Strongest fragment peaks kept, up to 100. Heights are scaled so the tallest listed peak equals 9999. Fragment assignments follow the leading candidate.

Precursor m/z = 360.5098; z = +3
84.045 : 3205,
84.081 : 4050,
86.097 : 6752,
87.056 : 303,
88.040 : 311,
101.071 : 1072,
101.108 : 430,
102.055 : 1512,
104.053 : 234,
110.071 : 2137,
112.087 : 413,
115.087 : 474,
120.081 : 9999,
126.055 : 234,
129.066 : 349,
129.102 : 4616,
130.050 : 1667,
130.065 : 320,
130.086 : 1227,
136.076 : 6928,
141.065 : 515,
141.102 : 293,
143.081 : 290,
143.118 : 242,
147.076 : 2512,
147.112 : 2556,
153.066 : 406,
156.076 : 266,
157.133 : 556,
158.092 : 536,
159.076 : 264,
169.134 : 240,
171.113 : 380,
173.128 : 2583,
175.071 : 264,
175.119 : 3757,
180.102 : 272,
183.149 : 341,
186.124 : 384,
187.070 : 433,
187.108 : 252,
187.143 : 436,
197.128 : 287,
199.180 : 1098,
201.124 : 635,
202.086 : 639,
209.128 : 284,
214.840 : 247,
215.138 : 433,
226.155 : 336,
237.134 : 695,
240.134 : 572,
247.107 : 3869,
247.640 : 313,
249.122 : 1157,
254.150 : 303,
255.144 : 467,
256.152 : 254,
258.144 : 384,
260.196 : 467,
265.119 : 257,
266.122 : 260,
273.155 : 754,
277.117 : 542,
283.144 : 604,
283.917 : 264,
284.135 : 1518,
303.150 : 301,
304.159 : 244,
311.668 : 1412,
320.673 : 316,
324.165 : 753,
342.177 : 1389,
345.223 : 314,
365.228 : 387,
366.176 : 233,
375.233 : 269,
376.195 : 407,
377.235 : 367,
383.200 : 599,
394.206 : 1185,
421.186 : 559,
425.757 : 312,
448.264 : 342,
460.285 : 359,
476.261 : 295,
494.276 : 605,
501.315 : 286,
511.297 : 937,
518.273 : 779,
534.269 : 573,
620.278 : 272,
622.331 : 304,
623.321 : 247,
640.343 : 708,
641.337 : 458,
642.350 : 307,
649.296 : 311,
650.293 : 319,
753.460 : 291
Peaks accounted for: 147.08 y1 +Q, 284.14 y2 +H, 383.20 y3 +V, 511.30 y4 +K, 256.15 y4²⁺, 640.34 y5 +E, 320.67 y5²⁺, 394.21 y6²⁺ +F, 129.07 y1-H2O, 130.05 y1-NH3, 266.12 y2-H2O, 366.18 y3-NH3, 494.28 y4-NH3, 247.64 y4-NH3²⁺, 622.33 y5-H2O, 311.67 y5-H2O²⁺, 102.06 a1, 265.12 a2, 365.23 int. KVH, 84.05 imm. E-H2O, 84.08 imm. K-NH3, 101.07 imm. Q, 101.11 imm. K, 110.07 imm. H, 120.08 imm. F, 136.08 imm. Y
Candidate sequences:
1. EYFEKVHQ (99%)
Modifications: none
Monoisotopic mass: 1078.5084 Da
Error: -0.7 ppm
Matched intensity: 44%
Backbone bonds with an ion: 6 of 7
Source protein: Thioredoxin-dependent peroxide reductase, mitochondrial (Prdx3, Q9Z0V6)
Location: 250-257
Order not fixed by the main ion series: E1-Y2

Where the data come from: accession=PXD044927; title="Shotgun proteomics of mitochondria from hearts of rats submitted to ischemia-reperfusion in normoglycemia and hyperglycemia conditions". Taxonomy: Rattus norvegicus. The sample: material: cardiac mitochondria; treatment: ex vivo ischemia-reperfusion; medium: hyperglycemic Krebs-Henseleit buffer. Digestion was done with trypsin. For these measurements the instrument was Q Exactive HF.